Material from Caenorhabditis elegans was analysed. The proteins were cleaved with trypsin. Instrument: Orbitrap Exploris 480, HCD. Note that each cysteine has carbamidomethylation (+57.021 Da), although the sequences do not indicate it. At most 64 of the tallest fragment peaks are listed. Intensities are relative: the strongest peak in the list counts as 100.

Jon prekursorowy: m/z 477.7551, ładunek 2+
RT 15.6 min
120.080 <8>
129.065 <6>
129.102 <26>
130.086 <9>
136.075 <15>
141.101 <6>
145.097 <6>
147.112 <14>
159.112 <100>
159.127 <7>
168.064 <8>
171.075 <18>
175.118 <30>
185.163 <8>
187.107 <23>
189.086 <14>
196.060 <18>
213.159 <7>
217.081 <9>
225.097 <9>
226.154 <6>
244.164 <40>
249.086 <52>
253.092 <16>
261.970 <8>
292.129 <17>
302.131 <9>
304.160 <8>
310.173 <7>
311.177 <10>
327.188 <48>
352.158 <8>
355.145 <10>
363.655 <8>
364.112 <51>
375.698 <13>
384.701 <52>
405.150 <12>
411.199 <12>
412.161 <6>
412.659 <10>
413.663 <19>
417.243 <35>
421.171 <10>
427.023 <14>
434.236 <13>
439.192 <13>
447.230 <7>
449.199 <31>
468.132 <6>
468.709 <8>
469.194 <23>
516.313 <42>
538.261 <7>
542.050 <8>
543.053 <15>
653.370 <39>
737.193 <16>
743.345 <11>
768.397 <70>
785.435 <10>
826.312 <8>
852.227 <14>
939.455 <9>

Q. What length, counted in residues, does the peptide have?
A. The peptide is 8 residues long.

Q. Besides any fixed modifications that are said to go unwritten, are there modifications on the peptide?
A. No modifications to list.

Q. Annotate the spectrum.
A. {"a2": 159.112, "y1": 175.118, "internal-VL-28": 185.163, "b2": 187.107, "internal-VL": 213.159, "internal-DH-28": 225.097, "internal-DH": 253.092, "b3": 302.131, "y2": 304.160, "y5^2": 327.188, "internal-VDH": 352.158, "y6-18^2": 375.698, "y6^2": 384.701, "a4": 411.199, "y3": 417.243, "y7^2": 434.236, "b4": 439.192, "y4": 516.313, "b5": 538.261, "y5": 653.370, "y6": 768.397}

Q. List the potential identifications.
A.
  SVDHVLER | 0.99

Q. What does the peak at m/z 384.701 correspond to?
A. That peak, m/z 384.701, is y6^2: the last 6 residues (DHVLER), charge 2+.

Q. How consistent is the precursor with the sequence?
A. theoretical_mz=477.7538; error=+2.7 ppm.

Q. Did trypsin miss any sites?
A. It has none.

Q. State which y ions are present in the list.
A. y1, y2, y3, y4, y5, y6 and y7.